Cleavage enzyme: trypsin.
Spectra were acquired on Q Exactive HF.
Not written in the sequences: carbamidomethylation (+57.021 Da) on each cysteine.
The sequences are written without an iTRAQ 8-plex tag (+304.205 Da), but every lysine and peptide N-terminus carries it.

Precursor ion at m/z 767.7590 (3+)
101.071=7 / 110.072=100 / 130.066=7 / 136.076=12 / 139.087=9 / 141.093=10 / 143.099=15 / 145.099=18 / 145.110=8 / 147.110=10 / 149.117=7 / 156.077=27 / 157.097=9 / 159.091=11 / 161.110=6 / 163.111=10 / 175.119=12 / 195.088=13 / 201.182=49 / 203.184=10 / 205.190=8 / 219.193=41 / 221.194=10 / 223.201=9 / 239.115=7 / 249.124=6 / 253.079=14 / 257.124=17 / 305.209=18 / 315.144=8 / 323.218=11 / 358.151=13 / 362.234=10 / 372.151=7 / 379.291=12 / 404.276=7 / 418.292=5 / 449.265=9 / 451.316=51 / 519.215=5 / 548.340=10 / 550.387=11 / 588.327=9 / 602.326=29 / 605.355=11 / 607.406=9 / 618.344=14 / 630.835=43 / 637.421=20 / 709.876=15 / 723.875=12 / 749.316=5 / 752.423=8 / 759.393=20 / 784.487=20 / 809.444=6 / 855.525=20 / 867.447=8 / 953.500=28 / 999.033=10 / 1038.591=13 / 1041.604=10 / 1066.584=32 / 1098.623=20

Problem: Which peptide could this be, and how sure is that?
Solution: GSVGFGSGLHGWAFSVK (almost certain)

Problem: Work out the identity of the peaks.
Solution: 451.316 y1, 550.387 y2, 637.421 y3, 784.487 y4, 855.525 y5, 1041.604 y6, 1098.623 y7, 618.344 y8++, 362.234 b1, 449.265 b2, 548.340 b3, 605.355 b4, 752.423 b5, 809.444 b6, 953.500 b8, 1066.584 b9, 602.326 b10++, 630.835 b11++, 723.875 b12++, 759.393 b13++, 867.447 b15-H2O++, 1038.591 a9, 157.097 int VG, 195.088 int HG, 315.144 int GWA, 110.072 Imm-H, 159.091 Imm-W

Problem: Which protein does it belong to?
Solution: Elongation factor 2 (C7M84_017234, A0A423SKS4), residues 215 to 231; number of other genes with the same peptide: 2.